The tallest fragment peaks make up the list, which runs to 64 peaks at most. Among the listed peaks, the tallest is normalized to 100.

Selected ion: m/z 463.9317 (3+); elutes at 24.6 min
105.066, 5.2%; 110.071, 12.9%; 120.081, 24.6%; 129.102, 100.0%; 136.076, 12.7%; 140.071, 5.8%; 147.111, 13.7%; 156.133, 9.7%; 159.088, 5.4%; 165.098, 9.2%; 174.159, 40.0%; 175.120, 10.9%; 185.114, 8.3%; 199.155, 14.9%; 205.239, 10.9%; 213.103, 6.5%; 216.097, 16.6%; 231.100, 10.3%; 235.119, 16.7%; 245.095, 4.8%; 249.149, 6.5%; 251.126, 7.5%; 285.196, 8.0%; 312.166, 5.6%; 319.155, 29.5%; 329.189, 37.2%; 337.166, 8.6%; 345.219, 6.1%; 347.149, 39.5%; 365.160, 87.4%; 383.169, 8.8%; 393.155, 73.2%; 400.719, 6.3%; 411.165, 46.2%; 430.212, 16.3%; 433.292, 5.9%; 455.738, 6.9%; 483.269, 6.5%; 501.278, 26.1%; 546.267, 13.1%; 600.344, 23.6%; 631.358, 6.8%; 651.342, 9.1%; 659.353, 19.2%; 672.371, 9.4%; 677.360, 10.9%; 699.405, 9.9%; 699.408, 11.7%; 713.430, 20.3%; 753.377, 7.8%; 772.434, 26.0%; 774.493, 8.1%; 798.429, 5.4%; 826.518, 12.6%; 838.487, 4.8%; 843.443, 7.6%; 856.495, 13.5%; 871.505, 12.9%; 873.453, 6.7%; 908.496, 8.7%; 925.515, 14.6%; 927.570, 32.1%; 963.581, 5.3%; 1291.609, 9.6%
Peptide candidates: {"ETVPHIIVATPGR": "almost certain, 99%"}
Modified residues: none | Explained intensity: 24% | Cleavages seen: 8 of 12 | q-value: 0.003 | Precursor neutral mass: 1388.773 Da
Peak assignments:
105.066, 5.2% <?>; 110.071, 12.9% <imm(H)>; 120.081, 24.6% <?>; 129.102, 100.0% <?>; 136.076, 12.7% <?>; 140.071, 5.8% <?>; 147.111, 13.7% <?>; 156.133, 9.7% <?>; 159.088, 5.4% <?>; 165.098, 9.2% <y3²⁺>; 174.159, 40.0% <?>; 175.120, 10.9% <y1>; 185.114, 8.3% <?>; 199.155, 14.9% <?>; 205.239, 10.9% <?>; 213.103, 6.5% <?>; 216.097, 16.6% <?>; 231.100, 10.3% <b2>; 235.119, 16.7% <?>; 245.095, 4.8% <?>; 249.149, 6.5% <?>; 251.126, 7.5% <?>; 285.196, 8.0% <?>; 312.166, 5.6% <y3-NH3>; 319.155, 29.5% <?>; 329.189, 37.2% <y3>; 337.166, 8.6% <?>; 345.219, 6.1% <?>; 347.149, 39.5% <?>; 365.160, 87.4% <?>; 383.169, 8.8% <?>; 393.155, 73.2% <?>; 400.719, 6.3% <?>; 411.165, 46.2% <?>; 430.212, 16.3% <?>; 433.292, 5.9% <?>; 455.738, 6.9% <?>; 483.269, 6.5% <y5-H2O>; 501.278, 26.1% <y5>; 546.267, 13.1% <b5-H2O>; 600.344, 23.6% <y6>; 631.358, 6.8% <?>; 651.342, 9.1% <?>; 659.353, 19.2% <b6-H2O>; 672.371, 9.4% <?>; 677.360, 10.9% <b6>; 699.405, 9.9% <?>; 699.408, 11.7% <?>; 713.430, 20.3% <y7>; 753.377, 7.8% <?>; 772.434, 26.0% <b7-H2O>; 774.493, 8.1% <?>; 798.429, 5.4% <?>; 826.518, 12.6% <y8>; 838.487, 4.8% <?>; 843.443, 7.6% <?>; 856.495, 13.5% <?>; 871.505, 12.9% <b8-H2O>; 873.453, 6.7% <?>; 908.496, 8.7% <?>; 925.515, 14.6% <?>; 927.570, 32.1% <?>; 963.581, 5.3% <y9>; 1291.609, 9.6% <?>

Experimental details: Protease used: trypsin.